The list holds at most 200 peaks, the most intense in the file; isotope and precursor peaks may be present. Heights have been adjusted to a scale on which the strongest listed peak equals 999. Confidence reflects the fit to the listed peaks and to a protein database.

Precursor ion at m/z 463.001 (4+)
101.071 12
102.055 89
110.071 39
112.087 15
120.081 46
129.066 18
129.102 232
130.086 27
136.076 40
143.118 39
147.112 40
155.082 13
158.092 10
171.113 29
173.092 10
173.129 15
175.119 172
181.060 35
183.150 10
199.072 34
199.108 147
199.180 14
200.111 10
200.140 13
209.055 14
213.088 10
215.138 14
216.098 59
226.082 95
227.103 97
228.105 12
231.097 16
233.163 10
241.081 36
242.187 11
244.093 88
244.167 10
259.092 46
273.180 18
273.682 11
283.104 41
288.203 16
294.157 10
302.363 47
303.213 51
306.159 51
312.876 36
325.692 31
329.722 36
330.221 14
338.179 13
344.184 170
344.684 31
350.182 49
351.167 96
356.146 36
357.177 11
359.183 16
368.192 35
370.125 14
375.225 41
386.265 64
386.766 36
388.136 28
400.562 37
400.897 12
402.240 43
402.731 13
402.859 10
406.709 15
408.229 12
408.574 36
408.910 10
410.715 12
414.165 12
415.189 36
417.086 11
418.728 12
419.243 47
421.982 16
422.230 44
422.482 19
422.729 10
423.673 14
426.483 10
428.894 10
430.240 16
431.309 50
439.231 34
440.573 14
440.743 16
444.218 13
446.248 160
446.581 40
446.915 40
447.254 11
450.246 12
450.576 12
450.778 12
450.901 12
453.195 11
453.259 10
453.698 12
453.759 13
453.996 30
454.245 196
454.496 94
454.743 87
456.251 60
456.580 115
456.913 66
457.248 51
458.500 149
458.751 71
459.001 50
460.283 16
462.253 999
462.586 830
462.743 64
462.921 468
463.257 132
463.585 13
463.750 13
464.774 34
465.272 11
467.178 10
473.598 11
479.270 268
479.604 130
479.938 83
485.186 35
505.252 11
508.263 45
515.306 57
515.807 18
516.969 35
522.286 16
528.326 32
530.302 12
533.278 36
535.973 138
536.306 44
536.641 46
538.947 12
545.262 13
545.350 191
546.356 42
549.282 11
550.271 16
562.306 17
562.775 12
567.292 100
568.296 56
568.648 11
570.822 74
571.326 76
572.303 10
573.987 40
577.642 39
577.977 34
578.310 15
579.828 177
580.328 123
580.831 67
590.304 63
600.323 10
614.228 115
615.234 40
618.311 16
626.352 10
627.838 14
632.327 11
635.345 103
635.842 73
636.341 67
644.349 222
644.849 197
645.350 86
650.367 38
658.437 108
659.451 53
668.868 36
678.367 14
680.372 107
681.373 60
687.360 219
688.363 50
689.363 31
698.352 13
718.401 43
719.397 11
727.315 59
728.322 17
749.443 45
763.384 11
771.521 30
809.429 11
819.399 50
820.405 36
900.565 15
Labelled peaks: 175.119 is y1 +R | 306.159 is y2 +M | 419.243 is y3 +I | 590.304 is y5 +GN | 687.360 is y6 +P | 344.184 is y6 2+ | 408.229 is y7 2+ +K | 464.774 is y8 2+ +I | 522.286 is y9 2+ +D | 400.562 is y10 3+ +R | 668.868 is y11 2+ +H | 446.248 is y11 3+ | 718.401 is y12 2+ +V | 479.270 is y12 3+ | 516.969 is y13 3+ +I | 535.973 is y14 3+ +G | 573.987 is y15 3+ +N | 244.093 is b2 +EN | 158.092 is y1-NH3 | 226.082 is b2-H2O | 283.104 is b3-H2O | 102.055 is a1 | 216.098 is a2 | 458.500 is parent-H2O 4+ | 508.263 is VHRD internal | 110.071 is imm H | 112.087 is imm R-NH3 | 344.684 is y6 2+ M+1 | 400.897 is y10 3+ M+1 | 446.581 is y11 3+ M+1 | 446.915 is y11 3+ M+2 | 458.751 is parent-H2O 4+ M+1 | 459.001 is parent-H2O 4+ M+2 | 465.272 is y8 2+ M+1 | 479.604 is y12 3+ M+1 | 479.938 is y12 3+ M+2 | 536.306 is y14 3+ M+1 | 536.641 is y14 3+ M+2 | 688.363 is y6 M+1 | 689.363 is y6 M+2
Suggested sequence: ENGIVHRDIKPGNIMR 99%
Measured neutral mass: 1847.975 Da | Residues whose order the peaks leave open: G12-N13

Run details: Species: Homo sapiens. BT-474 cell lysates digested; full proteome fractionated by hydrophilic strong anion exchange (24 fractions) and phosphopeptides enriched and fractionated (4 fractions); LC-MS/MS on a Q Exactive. Recorded for this sample: material: cultured breast cancer cells. Peptides were generated by digestion with trypsin. Fragmentation method: HCD.